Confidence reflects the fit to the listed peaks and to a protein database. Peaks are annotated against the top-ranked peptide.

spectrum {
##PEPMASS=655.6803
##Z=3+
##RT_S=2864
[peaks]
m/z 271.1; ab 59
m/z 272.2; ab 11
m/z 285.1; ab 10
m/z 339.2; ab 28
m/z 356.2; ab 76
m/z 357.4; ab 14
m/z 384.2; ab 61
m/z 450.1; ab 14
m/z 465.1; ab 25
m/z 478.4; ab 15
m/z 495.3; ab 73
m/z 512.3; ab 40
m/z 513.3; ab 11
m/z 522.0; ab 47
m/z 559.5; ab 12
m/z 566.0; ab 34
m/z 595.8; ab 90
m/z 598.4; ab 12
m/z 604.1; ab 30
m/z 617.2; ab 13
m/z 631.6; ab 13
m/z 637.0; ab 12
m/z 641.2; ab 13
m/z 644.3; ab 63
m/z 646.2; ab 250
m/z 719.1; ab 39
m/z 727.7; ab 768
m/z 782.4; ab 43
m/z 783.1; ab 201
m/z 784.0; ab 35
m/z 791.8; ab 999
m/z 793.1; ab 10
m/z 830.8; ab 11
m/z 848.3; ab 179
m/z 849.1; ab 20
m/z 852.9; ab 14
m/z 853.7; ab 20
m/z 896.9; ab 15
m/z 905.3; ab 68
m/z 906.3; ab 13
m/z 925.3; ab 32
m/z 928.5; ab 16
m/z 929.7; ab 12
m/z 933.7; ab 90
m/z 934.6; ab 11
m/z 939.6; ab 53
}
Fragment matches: 465.1 (y8²⁺) | 595.8 (y10²⁺) | 646.2 (y11²⁺) | 727.7 (y12²⁺) | 791.8 (y13²⁺) | 848.3 (y14²⁺) | 933.7 (y16²⁺) | 271.1 (b3) | 384.2 (b4) | 782.4 (y13-H2O²⁺) | 495.3 (b5-NH3) | 356.2 (a4)
Likeliest peptide: VGNIQYTFNPAETINKR (almost certain, 99%)
PTMs: none; Calculated monoisotopic mass: 1964.0116 Da; Error: +3.8 ppm; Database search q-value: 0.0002; Order not fixed by the main ion series: G2-N3, F8-N9, P10-R17

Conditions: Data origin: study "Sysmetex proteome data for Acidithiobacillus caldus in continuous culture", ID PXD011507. Sample from Acidithiobacillus caldus. The protease here was trypsin. Instrument = LTQ Orbitrap Elite; fragmentation = CID. Expect fragment mass errors of up to 0.5 m/z.